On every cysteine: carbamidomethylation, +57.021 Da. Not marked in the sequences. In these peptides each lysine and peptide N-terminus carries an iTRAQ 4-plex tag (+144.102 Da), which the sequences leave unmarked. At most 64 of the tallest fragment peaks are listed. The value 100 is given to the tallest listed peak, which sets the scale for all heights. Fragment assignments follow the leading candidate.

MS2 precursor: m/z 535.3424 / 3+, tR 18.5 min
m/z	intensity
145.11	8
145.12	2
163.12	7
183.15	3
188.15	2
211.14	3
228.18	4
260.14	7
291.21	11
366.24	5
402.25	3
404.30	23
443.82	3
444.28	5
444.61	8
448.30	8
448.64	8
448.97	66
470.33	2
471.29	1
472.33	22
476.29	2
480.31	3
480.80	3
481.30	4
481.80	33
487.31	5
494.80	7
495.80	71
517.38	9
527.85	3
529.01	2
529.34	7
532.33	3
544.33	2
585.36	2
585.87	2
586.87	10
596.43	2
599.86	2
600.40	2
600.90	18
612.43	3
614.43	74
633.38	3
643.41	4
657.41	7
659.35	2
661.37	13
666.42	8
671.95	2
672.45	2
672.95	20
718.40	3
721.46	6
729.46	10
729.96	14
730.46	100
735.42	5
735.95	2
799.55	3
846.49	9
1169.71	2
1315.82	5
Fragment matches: 291.21: y1, 404.30: y2, 517.38: y3, 614.43: y4, 443.82: y5++, 472.33: y6++, 672.95: y8++, 448.97: y8+++, 260.14: b1, 532.33: b2, 661.37: b3, 718.40: b4, 495.80: b5++, 544.33: b6++, 657.41: b8++, 596.43: y4-H2O, 527.85: y7-H2O++, 633.38: a3, 529.34: prec-H2O+++, 183.15: int. PL-CO, 211.14: int. PL, 402.25: int. KE, 145.11: tag ion
Peptide: DKEGKPLLK
Certainty: 99%
Could also be: none
PTMs: only the fixed ones | Formula: C62[13C]12H130N16[15N]4O18 | Error: -6.4 ppm | Share of listed intensity explained: 53% | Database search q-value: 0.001 | Residues the ladder does not order: none

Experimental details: Derived from Homo sapiens. Experimental condition: strain: HCT116; material: cells; health: colorectal cancer; itraq mix: metastatic clone (116, 117) vs non-metastatic parent clone (114, 115). Peptides were generated by digestion with trypsin. Acquisition was done on LTQ Orbitrap Velos.